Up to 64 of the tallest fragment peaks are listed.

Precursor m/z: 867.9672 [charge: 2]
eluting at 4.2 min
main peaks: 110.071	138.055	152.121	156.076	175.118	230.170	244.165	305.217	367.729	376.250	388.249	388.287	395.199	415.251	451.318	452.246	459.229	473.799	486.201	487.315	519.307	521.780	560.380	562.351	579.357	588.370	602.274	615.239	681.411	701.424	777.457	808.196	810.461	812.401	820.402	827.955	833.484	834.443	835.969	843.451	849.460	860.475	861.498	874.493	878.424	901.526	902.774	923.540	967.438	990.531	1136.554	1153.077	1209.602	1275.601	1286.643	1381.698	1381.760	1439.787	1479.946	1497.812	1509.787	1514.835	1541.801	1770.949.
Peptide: [TMTpro]-M[Oxidation]TVC[Carbamidomethyl]LETEK[TMTpro] 99%
Mods: a TMTpro tag on the N-terminus, oxidation on M1, carbamidomethylation on C4 and a TMTpro tag on K9; Formula: C61[13C]14H129N13[15N]4O24S2; Precursor mass error: +0.6 ppm; Order taken from the database: T2-C4, T7-E8
Labelled peaks: 305.217 cleaved tag, 451.318 y1, 452.246 b1, 562.351 y2-18, 588.370 b3-64, 681.411 y3, 810.461 y4, 812.401 b4, 835.969 precursor-64^2+, 923.540 y5, 990.531 b6-64

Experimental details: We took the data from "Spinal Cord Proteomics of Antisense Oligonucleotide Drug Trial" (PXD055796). Organism of origin: Homo sapiens. Sample conditions: run type: fraction series; material: spinal cord tissue; extract: high-pH reversed-phase peptide fraction; fraction: 87. For digestion, trypsin was used. Fragmentation by HCD; spectra measured on Orbitrap Astral.